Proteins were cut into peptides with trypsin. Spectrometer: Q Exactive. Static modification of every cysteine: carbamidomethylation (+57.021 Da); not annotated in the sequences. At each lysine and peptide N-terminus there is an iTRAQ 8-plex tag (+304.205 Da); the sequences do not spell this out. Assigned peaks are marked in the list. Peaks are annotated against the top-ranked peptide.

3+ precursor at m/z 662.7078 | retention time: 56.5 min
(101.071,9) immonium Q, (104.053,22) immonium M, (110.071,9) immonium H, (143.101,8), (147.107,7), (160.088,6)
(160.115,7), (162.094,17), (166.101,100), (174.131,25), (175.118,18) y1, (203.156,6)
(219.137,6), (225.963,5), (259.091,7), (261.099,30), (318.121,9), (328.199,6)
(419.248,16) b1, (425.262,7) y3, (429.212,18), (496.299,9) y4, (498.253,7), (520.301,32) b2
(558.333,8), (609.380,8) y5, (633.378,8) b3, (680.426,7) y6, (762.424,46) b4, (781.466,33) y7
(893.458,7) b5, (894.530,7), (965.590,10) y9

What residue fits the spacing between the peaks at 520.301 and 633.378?
The separation is 113.077, consistent with leucine or isoleucine (L/I) at residue mass 113.084.

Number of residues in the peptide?
15 amino acid residues.

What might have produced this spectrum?
1) NTIEMQAITALAHLR, confident

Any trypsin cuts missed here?
No missed cleavages.

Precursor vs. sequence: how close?
Computed m/z 662.7084, giving -1.0 ppm error.